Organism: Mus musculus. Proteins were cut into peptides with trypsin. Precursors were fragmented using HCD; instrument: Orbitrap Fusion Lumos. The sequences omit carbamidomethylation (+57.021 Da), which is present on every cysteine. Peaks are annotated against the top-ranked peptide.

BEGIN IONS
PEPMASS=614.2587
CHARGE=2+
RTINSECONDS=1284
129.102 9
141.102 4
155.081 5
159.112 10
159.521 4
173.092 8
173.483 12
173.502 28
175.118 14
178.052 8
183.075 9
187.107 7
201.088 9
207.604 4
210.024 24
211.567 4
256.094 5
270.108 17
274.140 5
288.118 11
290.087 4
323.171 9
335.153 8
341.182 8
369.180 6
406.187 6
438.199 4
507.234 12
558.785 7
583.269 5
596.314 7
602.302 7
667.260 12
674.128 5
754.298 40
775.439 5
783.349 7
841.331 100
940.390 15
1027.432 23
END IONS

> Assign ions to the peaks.
175.12 [y1], 335.15 [y2], 406.19 [y3], 507.23 [y4], 667.26 [y5], 754.30 [y6], 841.33 [y7], 940.39 [y8], 1027.43 [y9], 201.09 [b2], 288.12 [b3], 183.08 [b2-18], 270.11 [b3-18], 369.18 [b4-18], 173.09 [a2], 159.11 [internal SV-28], 187.11 [internal SV], 274.14 [internal SVS]

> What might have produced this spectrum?
EASVSSCTACR, probability 99%

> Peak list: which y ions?
y1, y2, y3, y4, y5, y6, y7, y8 and y9.

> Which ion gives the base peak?
The identity of the m/z 841.331 peak is y7: the last 7 residues (SSCTACR), charge 1+.

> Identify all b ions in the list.
b2 and b3.